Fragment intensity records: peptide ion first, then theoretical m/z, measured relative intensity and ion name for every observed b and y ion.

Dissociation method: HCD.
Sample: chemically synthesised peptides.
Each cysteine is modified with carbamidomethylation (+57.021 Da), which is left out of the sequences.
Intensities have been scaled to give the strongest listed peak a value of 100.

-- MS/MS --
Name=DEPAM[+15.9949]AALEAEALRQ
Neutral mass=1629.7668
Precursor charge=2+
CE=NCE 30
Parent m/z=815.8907
# m/z;Abundance;Annotation
693.856;100;y13++
816.421;55;y7+
929.505;49;y8+
1071.579;45;y10+
1000.542;43;y9+
687.378;35;y6+
487.299;18;y4+
616.341;16;y5+
1218.615;16;y11+
245.077;13;b2+
303.178;13;y2+
413.167;9;b4+
342.130;8;b3+
416.262;8;y3+
1289.652;8;y12+
560.202;7;b5+
631.239;6;b6+
702.276;6;b7+
1386.705;5;y13+
147.076;4;y1+
609.811;4;y11++
944.403;2;b9+

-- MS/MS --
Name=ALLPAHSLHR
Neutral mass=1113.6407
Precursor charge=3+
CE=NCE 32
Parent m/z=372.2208
# m/z;Abundance;Annotation
409.225;100;y7++
512.294;99;y4+
325.180;90;y5++
175.119;67;y1+
649.353;53;y5+
720.390;51;y6+
185.128;44;b2+
360.699;33;y6++
817.443;25;y7+
425.262;22;y3+
312.178;15;y2+
465.767;11;y8++
402.242;5;b8++
603.361;1;b6+

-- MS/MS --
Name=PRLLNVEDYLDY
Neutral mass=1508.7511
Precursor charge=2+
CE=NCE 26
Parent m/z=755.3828
# m/z;Abundance;Annotation
664.846;100;b11++
297.108;67;y2+
1100.573;54;b9+
937.510;48;b8+
1213.658;43;b10+
550.790;39;b9++
469.259;38;b8++
182.081;29;y1+
822.483;22;b7+
693.441;19;b6+
607.332;15;b10++
1328.684;14;b11+
410.192;13;y3+
594.372;10;b5+
480.329;9;b4+
254.161;6;b2+
367.245;4;b3+
411.745;3;b7++
573.255;2;y4+

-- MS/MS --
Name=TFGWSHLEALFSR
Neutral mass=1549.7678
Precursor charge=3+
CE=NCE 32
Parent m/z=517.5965
# m/z;Abundance;Annotation
651.833;100;y11++
722.383;40;y6+
486.767;37;y8++
530.283;36;y9++
835.467;36;y7+
593.341;22;y5+
725.367;17;y12++
249.123;15;b2+
409.219;12;y3+
1059.558;11;y9+
623.322;10;y10++
972.526;10;y8+
522.303;8;y4+
175.119;5;y1+
262.151;5;y2+
306.145;2;b3+

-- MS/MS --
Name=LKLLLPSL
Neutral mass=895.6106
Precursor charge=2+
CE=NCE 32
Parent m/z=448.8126
# m/z;Abundance;Annotation
316.187;100;y3+
132.102;58;y1+
468.354;53;b4+
383.265;51;b7++
219.134;34;y2+
581.438;34;b5+
355.270;30;b3+
429.271;22;y4+
242.186;21;b2+
765.523;14;b7+
783.534;5;y7+
678.491;3;b6+

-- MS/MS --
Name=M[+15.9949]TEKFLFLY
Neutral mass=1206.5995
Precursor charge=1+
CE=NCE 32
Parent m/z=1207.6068
# m/z;Abundance;Annotation
249.090;100;b2+
653.296;90;b5+
702.386;70;y5+
378.133;62;b3+
766.380;60;b6+
506.228;30;b4+
913.449;25;b7+
442.234;22;y3+
830.481;13;y6+
1026.533;12;b8+
555.318;6;y4+
959.524;5;y7+
295.165;3;y2+

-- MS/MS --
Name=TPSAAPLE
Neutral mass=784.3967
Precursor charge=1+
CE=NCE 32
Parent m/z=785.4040
# m/z;Abundance;Annotation
358.197;100;y3+
428.214;65;b5+
357.177;41;b4+
429.234;22;y4+
261.145;18;y2+
199.108;14;b2+
286.140;7;b3+
525.267;5;b6+
638.351;5;b7+
684.356;4;y7+

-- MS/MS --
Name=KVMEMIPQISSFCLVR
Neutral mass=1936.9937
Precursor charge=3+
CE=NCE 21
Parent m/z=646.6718
# m/z;Abundance;Annotation
603.819;100;y10++
732.378;92;b6+
868.435;78;y7+
957.490;46;b8+
781.403;31;y6+
535.790;26;b9++
479.248;23;b8++
694.370;23;y5+
981.519;22;y8+
579.307;20;b10++
434.721;16;y7++
547.302;14;y4+
619.294;12;b5+
1070.574;9;b9+
175.119;7;y1+
491.263;7;y8++
391.205;6;y6++
347.689;4;y5++
660.361;4;y11++
274.187;3;y2+
387.271;3;y3+
1109.577;3;y9+
274.155;2;y4++
1206.630;2;y10+